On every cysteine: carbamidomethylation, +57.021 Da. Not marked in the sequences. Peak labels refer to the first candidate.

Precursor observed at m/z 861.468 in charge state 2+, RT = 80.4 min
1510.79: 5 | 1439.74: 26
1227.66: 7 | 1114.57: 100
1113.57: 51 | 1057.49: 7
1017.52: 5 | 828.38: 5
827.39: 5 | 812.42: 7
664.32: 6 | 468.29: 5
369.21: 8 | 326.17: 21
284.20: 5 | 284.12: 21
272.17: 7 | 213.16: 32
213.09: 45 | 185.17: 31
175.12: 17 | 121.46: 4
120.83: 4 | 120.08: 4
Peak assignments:
mz,ion
175.12,y_1
272.17,y_2
468.29,y_4
812.42,y_8
1113.57,y_11
213.16,b_2
284.20,b_3
185.17,a_2
284.12,int(APD)
326.17,int(PDL)
120.08,imm F
Best candidate: VIAPDLPGFGESAPVPR
Estimated probability: 90%
Lower-ranked matches: none
Modified residues: none | Chemical formula: C79H124N20O23 | Calculated monoisotopic mass: 1720.9148 Da | Backbone bonds with an ion: 7 of 16 | Precursor neutral mass: 1720.921 Da | Order not fixed by the main ion series: V1-I2, P4-L6, P7-F9, G10-A13, P14-V15

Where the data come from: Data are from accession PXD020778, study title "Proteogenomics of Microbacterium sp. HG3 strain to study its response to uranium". The analysed material came from Microbacterium sp. Experimental condition: strain: HG3. Protease for the digest: trypsin. Mass spectrometer used: Q Exactive HF.